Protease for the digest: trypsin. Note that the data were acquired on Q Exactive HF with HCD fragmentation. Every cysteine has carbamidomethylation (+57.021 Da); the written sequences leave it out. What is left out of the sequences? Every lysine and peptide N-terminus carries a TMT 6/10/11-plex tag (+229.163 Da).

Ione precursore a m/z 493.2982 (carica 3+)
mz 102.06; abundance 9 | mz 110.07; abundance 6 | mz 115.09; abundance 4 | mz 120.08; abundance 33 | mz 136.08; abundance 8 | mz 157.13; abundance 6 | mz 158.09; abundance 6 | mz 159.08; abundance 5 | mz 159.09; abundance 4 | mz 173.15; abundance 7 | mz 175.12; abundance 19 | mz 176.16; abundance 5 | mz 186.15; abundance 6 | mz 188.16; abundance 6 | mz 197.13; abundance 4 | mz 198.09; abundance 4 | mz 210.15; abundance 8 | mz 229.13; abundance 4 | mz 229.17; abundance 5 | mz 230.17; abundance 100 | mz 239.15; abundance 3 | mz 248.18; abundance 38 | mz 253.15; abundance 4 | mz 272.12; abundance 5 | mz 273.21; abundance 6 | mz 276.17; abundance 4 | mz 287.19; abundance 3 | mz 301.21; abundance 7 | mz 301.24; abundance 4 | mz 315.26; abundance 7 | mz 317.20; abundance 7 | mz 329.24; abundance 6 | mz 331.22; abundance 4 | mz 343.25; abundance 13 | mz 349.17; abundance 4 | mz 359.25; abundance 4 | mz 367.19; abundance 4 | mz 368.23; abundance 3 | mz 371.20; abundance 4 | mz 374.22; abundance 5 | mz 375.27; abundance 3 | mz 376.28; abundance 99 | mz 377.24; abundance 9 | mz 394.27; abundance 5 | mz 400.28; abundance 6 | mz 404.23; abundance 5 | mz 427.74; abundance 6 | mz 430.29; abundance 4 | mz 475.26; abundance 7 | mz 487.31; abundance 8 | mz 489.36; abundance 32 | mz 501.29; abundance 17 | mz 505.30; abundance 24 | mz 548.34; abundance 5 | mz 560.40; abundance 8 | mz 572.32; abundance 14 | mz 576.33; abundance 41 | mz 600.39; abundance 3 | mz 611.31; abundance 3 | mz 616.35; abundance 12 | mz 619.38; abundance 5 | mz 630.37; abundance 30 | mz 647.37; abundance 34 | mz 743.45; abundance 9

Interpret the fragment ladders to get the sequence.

The neutral mass is 1476.873 Da for the 3+ precursor at m/z 493.2982.

Take water plus a proton (19.018) as the start and read the y series from the C-terminus:
y1 376.28: +357.26 = K(+229.16)
y2 489.36: +113.08 = L/I
y3 560.40: +71.04 = A
Remainder from the last y ion to MH+: 917.48 = a gap of unknown composition

b ladder, starting at 1.007 for a proton, read from the N-terminus:
b1 377.24: +376.23 = F with the terminal +229.16
b2 505.30: +128.06 = Q
b3 576.33: +71.03 = A
b4 647.37: +71.04 = A

Across the two ladders, b 647.37 to the complement of y 560.40: 271.12 = tentatively D + R, order unknown

Together the steps give FQAA<gap 271.12>ALK, with each open stretch written as its mass. Read L as L or I.

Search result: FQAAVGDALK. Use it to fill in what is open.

VGD accounts for the 271.12 gap (calc. 271.117).
Its calculated mass is 1476.871 Da, and the precursor gives 1476.873.

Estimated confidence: 0.99
Annotated peaks:
cleaved tag: 230.17
y1: 376.28
b3: 576.33
b4: 647.37
Imm-F: 120.08
y2: 489.36
b2: 505.30
b1: 377.24
y3: 560.40
a3: 548.34
int. VGD: 272.12
a4: 619.38
y1-NH3: 359.25